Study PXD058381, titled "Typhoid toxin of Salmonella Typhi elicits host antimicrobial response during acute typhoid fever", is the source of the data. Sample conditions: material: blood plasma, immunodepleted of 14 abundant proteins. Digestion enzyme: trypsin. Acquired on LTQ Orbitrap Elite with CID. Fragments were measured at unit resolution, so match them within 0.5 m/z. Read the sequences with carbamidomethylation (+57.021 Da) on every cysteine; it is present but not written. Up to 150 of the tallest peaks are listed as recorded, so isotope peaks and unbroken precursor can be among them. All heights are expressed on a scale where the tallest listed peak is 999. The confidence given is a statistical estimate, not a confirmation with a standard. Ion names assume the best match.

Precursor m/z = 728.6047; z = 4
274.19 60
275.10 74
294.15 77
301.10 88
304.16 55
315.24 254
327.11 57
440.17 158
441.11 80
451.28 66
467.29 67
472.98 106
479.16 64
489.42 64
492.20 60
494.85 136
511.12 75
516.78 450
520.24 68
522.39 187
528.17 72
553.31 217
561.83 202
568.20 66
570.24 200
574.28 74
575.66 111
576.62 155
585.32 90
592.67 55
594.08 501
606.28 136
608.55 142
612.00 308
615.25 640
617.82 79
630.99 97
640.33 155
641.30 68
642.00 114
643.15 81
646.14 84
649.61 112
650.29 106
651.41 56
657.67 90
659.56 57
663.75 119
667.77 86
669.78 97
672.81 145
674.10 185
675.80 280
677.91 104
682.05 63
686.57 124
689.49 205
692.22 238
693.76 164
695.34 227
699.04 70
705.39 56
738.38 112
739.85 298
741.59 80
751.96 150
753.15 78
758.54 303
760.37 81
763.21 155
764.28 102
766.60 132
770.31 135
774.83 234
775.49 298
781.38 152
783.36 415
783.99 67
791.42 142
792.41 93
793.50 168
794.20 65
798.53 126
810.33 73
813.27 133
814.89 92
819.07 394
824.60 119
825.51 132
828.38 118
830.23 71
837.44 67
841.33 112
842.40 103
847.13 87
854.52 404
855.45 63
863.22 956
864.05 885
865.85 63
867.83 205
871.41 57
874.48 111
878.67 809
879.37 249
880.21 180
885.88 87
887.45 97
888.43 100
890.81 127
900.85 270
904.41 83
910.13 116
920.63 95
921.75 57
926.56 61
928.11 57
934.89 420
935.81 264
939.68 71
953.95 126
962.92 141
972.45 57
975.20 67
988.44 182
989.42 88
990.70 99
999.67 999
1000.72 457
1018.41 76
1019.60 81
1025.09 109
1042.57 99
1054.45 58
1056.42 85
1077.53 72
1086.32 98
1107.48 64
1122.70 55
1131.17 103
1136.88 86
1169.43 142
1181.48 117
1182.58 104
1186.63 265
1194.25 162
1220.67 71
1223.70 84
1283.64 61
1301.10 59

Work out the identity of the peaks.
y3 (327.11), y4 (440.17), y5 (553.31), y6 (640.33), y8 (828.38), y9 (988.44), y11 (1186.63), y11++ (594.08), b3 (294.15), b11++ (612.00), b13++ (739.85), b14++ (783.36), b15++ (863.22), b18++ (1042.57), b19++ (1086.32), b20++ (1136.88), y8-H2O (810.33), b15-H2O++ (854.52), y6 isotope (641.30), y9 isotope (989.42)

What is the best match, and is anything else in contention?
GHVLFRPTVSQQQSCPTCSTSLLNGH 99%